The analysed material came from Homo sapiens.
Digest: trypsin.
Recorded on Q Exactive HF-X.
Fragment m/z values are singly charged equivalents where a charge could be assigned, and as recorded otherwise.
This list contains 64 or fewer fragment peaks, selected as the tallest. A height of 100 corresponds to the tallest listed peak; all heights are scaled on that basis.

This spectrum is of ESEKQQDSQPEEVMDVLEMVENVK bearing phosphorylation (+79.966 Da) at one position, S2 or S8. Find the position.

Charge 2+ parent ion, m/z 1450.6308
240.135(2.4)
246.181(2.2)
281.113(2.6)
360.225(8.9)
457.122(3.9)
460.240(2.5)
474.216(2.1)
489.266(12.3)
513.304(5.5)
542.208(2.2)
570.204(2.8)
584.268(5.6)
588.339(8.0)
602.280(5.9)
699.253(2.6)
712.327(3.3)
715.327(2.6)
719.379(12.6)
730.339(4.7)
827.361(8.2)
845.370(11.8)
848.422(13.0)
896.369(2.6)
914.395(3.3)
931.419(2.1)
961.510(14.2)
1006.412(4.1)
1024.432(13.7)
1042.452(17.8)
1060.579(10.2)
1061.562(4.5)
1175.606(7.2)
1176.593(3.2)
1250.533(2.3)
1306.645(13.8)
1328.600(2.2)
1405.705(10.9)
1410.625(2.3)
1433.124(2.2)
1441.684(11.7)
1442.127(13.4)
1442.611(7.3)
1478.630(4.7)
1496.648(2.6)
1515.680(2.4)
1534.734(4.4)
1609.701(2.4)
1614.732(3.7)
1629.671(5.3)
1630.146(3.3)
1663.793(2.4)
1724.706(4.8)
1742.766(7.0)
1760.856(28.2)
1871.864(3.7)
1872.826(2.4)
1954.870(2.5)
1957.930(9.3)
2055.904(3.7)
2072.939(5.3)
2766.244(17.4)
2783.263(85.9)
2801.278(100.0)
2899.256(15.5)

When tested against b5+ at 602.280, b6+ at 730.339 and b7+ at 845.370, the placement at S8 holds and the placement at S2 does not. Position of the modification: S8. Written out: ESEKQQDS(ph)QPEEVMDVLEMVENVK.

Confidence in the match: 0.99
Fragment annotation: 246.181 = y2+, 360.225 = y3+, 474.216 = b4+, 489.266 = y4+, 584.268 = b5-H2O+, 588.339 = y5+, 602.280 = b5+, 712.327 = b6-H2O+, 719.379 = y6+, 730.339 = b6+, 827.361 = b7-H2O+, 845.370 = b7+, 848.422 = y7+, 914.395 = b8-H3PO4+, 961.510 = y8+, 1042.452 = b9-H3PO4+, 1060.579 = y9+, 1175.606 = y10+, 1306.645 = y11+, 1328.600 = b23-H3PO4++, 1405.705 = y12+, 1442.127 = prec-NH3++, 1496.648 = b13-H3PO4+, 1534.734 = y13+, 1663.793 = y14+, 1760.856 = y15+, 1871.864 = y16-NH3+, 1954.870 = b17-H3PO4+, 1957.930 = y17-H3PO4+, 2055.904 = y17+, 2072.939 = y18-H3PO4+